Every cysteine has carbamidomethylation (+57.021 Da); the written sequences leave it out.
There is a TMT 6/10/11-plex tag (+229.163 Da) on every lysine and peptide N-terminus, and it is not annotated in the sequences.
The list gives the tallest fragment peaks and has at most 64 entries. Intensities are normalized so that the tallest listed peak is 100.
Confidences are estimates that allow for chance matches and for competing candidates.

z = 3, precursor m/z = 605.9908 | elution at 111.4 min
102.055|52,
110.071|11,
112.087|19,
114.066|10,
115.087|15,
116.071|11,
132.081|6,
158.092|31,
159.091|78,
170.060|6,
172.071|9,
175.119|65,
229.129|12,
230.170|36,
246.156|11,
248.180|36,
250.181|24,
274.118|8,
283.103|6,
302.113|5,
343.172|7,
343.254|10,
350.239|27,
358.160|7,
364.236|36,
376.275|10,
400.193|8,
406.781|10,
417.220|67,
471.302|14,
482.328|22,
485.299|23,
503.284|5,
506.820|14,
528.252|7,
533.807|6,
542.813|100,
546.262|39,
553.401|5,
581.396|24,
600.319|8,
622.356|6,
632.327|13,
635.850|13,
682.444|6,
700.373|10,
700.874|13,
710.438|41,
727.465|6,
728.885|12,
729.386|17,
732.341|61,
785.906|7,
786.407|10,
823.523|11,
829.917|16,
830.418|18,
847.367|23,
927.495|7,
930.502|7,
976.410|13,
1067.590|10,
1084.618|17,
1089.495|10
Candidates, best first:
1. LRVELEDWEGNAR	high, 99%
Mods: only the fixed ones | Chemical formula: C76[13C]4H127N22[15N]O25 | Mass error: +1.5 ppm | Bonds covered: 11 of 12 | Precursor neutral mass: 1814.951 Da | Residues whose order the peaks leave open: V3-E4
Assigned peaks:
102.055 → E immonium
112.087 → R-NH3 immonium
158.092 → y1-NH3
159.091 → W immonium
172.071 → GN internal
175.119 → y1
229.129 → y2-NH3
230.170 → intact tag
246.156 → y2
250.181 → b2++
274.118 → DW-CO internal
302.113 → DW internal
343.172 → y3-NH3
343.254 → b1
358.160 → y6-NH3++
364.236 → b4++
400.193 → y4-NH3
417.220 → y4
482.328 → b2-NH3
485.299 → b6++
528.252 → y5-H2O
533.807 → b7-H2O++
542.813 → b7++
546.262 → y5
581.396 → b3-NH3
600.319 → precursor-NH3+++
635.850 → b8++
700.373 → b9++
700.874 → b9++ isotope
710.438 → b4-NH3
727.465 → b4
728.885 → b10++
729.386 → b10++ isotope
732.341 → y6
785.906 → b11++
786.407 → b11++ isotope
823.523 → b5-NH3
847.367 → y7
976.410 → y8
1067.590 → b7-NH3
1084.618 → b7
1089.495 → y9

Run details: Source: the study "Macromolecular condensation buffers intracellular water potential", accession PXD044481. This one is from Mus musculus. Experimental condition: material: primary lung fibroblasts; tmt channels: control, hypoosmotic, hyperosmotic, low temperature, high temperature (duplicates) mixed in one run. The protease here was trypsin. Instrument: Q Exactive, HCD.